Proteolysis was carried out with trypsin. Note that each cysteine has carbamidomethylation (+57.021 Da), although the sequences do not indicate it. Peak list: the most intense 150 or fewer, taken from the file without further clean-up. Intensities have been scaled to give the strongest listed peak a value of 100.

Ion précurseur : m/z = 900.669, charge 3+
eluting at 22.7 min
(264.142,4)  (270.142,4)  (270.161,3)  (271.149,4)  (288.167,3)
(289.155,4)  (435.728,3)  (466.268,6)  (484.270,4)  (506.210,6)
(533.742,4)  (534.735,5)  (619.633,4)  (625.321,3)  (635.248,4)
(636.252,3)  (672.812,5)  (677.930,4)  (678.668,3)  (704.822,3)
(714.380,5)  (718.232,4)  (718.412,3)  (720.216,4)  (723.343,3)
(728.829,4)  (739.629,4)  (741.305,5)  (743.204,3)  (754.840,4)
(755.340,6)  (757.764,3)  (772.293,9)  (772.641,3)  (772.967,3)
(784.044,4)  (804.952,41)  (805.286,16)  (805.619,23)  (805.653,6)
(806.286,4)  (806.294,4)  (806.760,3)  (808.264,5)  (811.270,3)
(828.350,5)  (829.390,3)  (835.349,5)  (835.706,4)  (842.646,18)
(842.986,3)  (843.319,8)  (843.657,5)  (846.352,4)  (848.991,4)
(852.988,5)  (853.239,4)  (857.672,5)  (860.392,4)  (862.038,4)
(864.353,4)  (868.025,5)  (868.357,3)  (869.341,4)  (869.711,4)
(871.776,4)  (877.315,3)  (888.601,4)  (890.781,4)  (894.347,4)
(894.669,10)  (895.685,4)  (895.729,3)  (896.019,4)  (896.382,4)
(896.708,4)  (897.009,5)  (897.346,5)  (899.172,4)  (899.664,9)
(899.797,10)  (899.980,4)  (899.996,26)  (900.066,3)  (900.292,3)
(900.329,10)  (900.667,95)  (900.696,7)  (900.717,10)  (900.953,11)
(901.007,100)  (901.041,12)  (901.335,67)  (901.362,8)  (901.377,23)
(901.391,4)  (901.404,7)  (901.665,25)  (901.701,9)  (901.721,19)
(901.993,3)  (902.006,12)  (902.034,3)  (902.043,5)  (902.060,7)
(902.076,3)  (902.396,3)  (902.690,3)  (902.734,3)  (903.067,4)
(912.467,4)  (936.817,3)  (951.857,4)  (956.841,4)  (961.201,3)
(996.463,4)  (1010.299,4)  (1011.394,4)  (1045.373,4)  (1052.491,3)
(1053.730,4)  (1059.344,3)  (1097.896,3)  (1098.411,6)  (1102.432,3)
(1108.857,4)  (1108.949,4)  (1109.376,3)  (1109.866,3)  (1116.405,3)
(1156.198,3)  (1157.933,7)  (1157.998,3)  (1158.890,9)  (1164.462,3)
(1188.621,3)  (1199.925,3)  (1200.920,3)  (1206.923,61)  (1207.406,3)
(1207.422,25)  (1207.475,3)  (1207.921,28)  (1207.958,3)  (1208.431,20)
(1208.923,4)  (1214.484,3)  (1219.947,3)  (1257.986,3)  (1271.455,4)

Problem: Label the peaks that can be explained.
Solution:
- y4, 506.210
- y5, 635.248
- y11^2, 743.204
- y13^2, 871.776
- y17^2, 1108.857
- y19^2, 1206.923
- y19^3, 804.952
- y20^3, 842.646
- b5, 484.270
- b7, 714.380
- b8, 829.390
- b12^2, 672.812
- b18^2, 1097.896
- b20^2, 1219.947
- y19-H3PO4^2, 1157.933
- y20-H3PO4^2, 1214.484
- y21-H3PO4^2, 1257.986
- b3-H2O, 270.142
- b5-H2O, 466.268
- b13-NH3^2, 728.829
- p-H3PO4^3, 868.025
- p-H2O^3, 894.669
- p^3, 900.667
- y5 M+1, 636.252
- y19^3 M+1, 805.286
- y19^3 M+2, 805.619
- y20^3 M+1, 842.986
- y20^3 M+2, 843.319
- y20^3 M+3, 843.657
- p-H3PO4^3 M+1, 868.357
- y19^2 M+1, 1207.422
- y19^2 M+2, 1207.921
- y19^2 M+3, 1208.431

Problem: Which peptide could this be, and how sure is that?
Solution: {"SSLPVTEDEKEEES[+79.9663]S[+79.9663]EEEDEDK": "confident, 98%"}